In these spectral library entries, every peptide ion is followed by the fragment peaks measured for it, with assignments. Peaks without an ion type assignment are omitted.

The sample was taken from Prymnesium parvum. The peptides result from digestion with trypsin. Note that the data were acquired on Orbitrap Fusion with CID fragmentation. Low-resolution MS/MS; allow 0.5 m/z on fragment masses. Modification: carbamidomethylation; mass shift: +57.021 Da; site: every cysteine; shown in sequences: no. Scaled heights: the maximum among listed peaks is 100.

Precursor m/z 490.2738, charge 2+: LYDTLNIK
> 147.12,4 y1
> 249.17,100 a2
> 260.24,7 y2
> 277.20,65 b2
> 392.23,21 b3
> 571.44,4 y5-NH3
> 606.32,7 b5
> 607.23,3 b5 13C
> 703.42,83 y6
Confidence: 0.99

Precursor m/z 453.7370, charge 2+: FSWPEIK
> 147.12,4 y1
> 159.14,13 immonium W
> 207.07,23 a2
> 235.14,35 b2
> 260.01,12 y2
> 336.69,11 y5^2+
> 403.18,24 b3-H2O
> 444.79,33 parent-H2O^2+
> 468.24,3 y4-H2O
> 486.35,45 y4
> 647.26,10 b5
> 672.36,100 y5
> 673.18,5 y5 13C
> 759.48,15 y6
Confidence: 0.95